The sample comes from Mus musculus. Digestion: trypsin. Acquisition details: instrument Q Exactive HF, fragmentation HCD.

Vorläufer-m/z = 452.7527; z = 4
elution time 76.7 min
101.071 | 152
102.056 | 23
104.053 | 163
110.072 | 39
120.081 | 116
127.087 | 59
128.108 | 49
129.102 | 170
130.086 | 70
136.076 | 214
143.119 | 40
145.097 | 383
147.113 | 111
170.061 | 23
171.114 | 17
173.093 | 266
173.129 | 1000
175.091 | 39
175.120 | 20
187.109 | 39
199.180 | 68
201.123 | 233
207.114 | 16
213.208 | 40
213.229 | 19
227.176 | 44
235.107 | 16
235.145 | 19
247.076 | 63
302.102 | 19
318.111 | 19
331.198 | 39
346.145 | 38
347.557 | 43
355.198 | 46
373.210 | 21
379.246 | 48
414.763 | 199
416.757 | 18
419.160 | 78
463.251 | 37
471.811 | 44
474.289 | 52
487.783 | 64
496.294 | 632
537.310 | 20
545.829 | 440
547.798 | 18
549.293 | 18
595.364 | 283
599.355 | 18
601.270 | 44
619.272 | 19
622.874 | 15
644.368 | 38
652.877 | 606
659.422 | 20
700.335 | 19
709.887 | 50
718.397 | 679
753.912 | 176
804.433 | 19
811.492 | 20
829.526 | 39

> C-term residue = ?
That is arginine (R).

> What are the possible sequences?
TVTAMDVVYALKRQGR - very high

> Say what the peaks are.
Imm-Q = 101.07, Imm-M = 104.05, Imm-Y = 136.08, int(TA-CO) = 145.10, int(TA) = 173.09, a2 = 173.13, y1 = 175.12, b2 = 201.12, int(YA-CO) = 207.11, int(YA) = 235.11, int(MD) = 247.08, int(AMD) = 318.11, y8 3+ = 331.20, int(MDV) = 346.15, b4-H2O = 355.20, b4 = 373.21, y6 2+ = 379.25, y7 2+ = 414.76, int(TAMD) = 419.16, y8-NH3 2+ = 487.78, y8 2+ = 496.29, y9-NH3 2+ = 537.31, y9 2+ = 545.83, y10 2+ = 595.36, b6-H2O = 601.27, b6 = 619.27, y11-NH3 2+ = 644.37, y11 2+ = 652.88, b7-H2O = 700.34, y12-NH3 2+ = 709.89, y12 2+ = 718.40, y13 2+ = 753.91, y14 2+ = 804.43, y7-NH3 = 811.49